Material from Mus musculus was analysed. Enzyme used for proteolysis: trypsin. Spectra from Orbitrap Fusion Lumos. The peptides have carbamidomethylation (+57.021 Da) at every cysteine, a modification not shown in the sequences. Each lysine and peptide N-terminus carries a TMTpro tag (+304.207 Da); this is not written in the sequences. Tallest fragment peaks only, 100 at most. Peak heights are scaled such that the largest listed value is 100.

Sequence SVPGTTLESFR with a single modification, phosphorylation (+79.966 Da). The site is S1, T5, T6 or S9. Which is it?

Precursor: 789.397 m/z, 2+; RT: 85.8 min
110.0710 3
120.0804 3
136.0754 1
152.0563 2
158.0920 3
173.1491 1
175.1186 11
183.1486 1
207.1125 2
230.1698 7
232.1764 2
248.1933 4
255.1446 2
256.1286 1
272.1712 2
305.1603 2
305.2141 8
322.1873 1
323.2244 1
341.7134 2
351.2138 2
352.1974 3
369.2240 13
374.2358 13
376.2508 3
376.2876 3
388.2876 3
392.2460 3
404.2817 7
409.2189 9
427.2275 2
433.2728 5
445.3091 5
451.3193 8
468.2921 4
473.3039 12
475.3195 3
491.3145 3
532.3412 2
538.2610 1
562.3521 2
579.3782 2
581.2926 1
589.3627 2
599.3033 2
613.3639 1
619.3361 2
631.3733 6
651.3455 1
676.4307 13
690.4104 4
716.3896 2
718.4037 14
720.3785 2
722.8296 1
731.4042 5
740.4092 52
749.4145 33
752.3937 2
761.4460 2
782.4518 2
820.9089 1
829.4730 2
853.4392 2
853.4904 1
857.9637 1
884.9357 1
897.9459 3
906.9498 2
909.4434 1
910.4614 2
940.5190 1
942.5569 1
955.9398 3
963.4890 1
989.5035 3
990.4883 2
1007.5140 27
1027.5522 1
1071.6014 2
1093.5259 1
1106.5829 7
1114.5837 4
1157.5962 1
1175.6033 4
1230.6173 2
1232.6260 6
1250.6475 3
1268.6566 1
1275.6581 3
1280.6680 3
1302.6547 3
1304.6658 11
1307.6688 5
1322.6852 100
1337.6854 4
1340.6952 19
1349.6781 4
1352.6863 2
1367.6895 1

The evidence from y7 at 853.4392, y9 at 1007.5140 and y10 at 1106.5829 fits S1 and not T5. y6 at 752.3937, y9 at 1007.5140 and y10 at 1106.5829: consistent with S1, not with T6. The evidence from y3 at 409.2189, y9 at 1007.5140 and y10 at 1106.5829 fits S1 and not S9. So it is S1: S(+79.97)VPGTTLESFR.

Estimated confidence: confident, 99%
Peaks accounted for:
175.1186: y1
322.1873: y2
409.2189: y3
538.2610: y4
651.3455: y5
752.3937: y6
853.4392: y7
427.2275: y7^2
910.4614: y8
1007.5140: y9
1106.5829: y10
158.0920: y1-NH3
305.1603: y2-NH3
989.5035: y9-H2O
990.4883: y9-NH3
473.3039: b2-H3PO4
829.4730: b6-H3PO4
909.4434: b6-H2O
942.5569: b7-H3PO4
1071.6014: b8-H3PO4
740.4092: prec-H3PO4^2
256.1286: internal PGT
599.3033: internal PGTTLE
120.0804: imm(F)
305.2141: intact tag